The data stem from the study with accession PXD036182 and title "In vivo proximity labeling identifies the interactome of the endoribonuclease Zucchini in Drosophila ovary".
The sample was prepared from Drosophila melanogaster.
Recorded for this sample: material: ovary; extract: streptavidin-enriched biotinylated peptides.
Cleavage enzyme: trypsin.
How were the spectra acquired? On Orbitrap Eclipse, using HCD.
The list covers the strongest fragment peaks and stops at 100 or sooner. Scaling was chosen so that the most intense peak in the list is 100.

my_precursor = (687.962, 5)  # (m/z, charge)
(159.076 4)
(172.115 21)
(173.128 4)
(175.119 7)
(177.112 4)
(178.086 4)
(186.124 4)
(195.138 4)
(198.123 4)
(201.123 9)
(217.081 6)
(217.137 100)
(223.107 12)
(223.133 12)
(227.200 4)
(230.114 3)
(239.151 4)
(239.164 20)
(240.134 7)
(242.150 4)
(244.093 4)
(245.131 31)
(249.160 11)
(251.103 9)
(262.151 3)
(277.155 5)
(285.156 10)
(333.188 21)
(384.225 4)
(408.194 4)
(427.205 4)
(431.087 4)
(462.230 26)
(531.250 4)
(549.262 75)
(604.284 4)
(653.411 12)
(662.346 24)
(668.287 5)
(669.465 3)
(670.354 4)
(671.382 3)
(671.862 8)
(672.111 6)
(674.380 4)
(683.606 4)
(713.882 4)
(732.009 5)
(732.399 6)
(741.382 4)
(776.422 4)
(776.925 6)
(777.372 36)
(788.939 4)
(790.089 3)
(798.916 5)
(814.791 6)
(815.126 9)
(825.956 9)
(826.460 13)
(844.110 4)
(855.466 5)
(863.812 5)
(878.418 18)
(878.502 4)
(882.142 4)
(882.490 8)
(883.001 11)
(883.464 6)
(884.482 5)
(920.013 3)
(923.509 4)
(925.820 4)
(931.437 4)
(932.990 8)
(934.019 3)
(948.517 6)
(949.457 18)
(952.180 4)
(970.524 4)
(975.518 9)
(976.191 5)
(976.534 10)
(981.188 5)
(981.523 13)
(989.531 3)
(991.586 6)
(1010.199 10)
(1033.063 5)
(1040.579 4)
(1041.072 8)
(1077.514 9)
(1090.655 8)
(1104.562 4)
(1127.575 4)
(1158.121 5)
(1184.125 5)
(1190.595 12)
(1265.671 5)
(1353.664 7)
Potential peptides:
1) MLYSSSFDALKKSLVGVQKYIQATDLSEASR | confident
Molecular formula: C152H247N39O49S
Calculated mass: 3434.7756 Da
Intensity explained: 58%
Order not shown by the fragments: M1-L2, S6-S13, G16-Q18
Peak assignments: 159.08 internal-AS; 173.13 internal-SL-CO; 175.12 y1+; 201.12 internal-SL; 217.08 internal-TD; 217.14 a2+; 223.11 y4-NH3++; 242.15 internal-IQ; 245.13 b2+; 249.16 internal-LY-CO; 251.10 internal-YS; 262.15 y2+; 277.16 internal-LY; 285.16 internal-GVQ; 333.19 y3+; 384.23 internal-VGVQ; 408.19 b3+; 462.23 y4+; 531.25 y5-H2O+; 549.26 y5+; 662.35 y6+; 741.38 y13++; 777.37 y7+; 878.42 y8+; 883.46 y16++; 932.99 y17++; 949.46 y9+; 952.18 y26+++; 981.19 y27+++; 981.52 y27+++ 13C; 989.53 y18++; 1010.20 y28+++; 1077.51 y10+; 1190.60 y11+; 1353.66 y12+